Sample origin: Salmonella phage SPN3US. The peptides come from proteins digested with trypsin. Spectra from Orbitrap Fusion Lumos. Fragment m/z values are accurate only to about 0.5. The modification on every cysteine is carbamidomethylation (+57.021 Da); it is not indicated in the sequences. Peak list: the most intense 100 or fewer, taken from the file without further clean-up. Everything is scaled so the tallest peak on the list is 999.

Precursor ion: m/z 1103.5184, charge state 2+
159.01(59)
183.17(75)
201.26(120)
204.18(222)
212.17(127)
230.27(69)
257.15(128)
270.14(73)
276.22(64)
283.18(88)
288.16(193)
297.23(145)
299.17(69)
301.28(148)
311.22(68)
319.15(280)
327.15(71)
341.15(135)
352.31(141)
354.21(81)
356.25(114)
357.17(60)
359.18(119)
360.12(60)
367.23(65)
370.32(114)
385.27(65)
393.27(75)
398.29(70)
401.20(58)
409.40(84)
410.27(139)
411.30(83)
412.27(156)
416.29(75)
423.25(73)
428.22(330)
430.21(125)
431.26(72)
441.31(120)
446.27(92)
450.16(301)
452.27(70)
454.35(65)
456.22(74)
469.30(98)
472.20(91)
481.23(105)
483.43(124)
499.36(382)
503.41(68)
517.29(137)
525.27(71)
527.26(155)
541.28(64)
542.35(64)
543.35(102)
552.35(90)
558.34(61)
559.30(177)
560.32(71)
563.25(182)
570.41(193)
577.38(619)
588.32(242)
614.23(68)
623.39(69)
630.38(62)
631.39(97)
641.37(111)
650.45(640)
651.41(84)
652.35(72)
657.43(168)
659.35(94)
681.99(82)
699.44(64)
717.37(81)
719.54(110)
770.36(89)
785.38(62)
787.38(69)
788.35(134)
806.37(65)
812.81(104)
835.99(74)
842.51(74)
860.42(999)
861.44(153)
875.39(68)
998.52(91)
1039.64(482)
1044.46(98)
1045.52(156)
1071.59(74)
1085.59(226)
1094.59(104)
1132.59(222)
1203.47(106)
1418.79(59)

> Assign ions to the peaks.
y2 = 204.18, y3 = 319.15, y4 = 450.16, y5 = 563.25, y6 = 650.45, y8 = 860.42, y10 = 1045.52, y11 = 1132.59, y12 = 1203.47, y14 = 1418.79, b2 = 159.01, b4 = 359.18, b5 = 446.27, b6 = 517.29, b7 = 588.32, b8 = 659.35, b9 = 788.35, b10 = 875.39, y8-H2O = 842.51, b3-H2O = 212.17, b4-H2O = 341.15, b5-H2O = 428.22, b8-H2O = 641.37, b9-H2O = 770.36, a8 = 631.39, precursor-H2O++ = 1094.59, y6 isotope = 651.41, y8 isotope = 861.44

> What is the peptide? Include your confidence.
{"ASAESAAAESQASGQPISLMDGK": "99%"}

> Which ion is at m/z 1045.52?
The peak at m/z 1045.52 comes from y10, that is, the last 10 residues (GQPISLMDGK), charge 1+.